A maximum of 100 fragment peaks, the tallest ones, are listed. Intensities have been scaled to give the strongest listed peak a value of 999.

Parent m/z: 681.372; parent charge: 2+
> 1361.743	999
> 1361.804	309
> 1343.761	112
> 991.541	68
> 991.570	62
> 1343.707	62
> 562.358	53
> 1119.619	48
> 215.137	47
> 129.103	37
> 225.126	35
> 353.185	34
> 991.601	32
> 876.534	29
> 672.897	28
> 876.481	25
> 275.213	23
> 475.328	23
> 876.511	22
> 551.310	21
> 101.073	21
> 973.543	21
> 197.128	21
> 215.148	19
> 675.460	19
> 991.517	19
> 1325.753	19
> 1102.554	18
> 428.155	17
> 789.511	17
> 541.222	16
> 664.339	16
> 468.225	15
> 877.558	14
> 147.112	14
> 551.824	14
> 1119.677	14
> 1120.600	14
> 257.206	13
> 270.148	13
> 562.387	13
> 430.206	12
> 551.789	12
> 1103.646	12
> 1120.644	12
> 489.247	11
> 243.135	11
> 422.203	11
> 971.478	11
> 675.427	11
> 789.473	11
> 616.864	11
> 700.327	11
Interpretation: ELQDSNLSSLKK, confident
Modified residues: none; Formula: C57H100N16O22; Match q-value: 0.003; Taxon: Mus musculus
Marked peaks: 101.073 immonium Q, 129.103 y1-H2O, 147.112 y1, 215.137 a2, 225.126 b2-H2O, 243.135 b2, 275.213 y2, 353.185 b3-H2O, 468.225 b4-H2O, 475.328 y4, 551.310 y10-H2O++, 551.789 y10-NH3++, 562.358 y5, 616.864 y11++, 675.427 y6, 789.473 y7, 876.511 y8, 973.543 y9-H2O, 991.541 y9, 1102.554 y10-NH3, 1119.619 y10, 1361.743 precursor

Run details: Derived from Mus musculus. The study asks how a p300 S89A knock-in point mutation, which shifts beta-catenin coactivator usage from p300 to CBP, changes the mouse intestine. Global label-free proteomics of intestinal tissue compared S89A knock-in mice with wild type mice. Enzyme used for proteolysis: trypsin. Acquisition was done on TripleTOF 5600.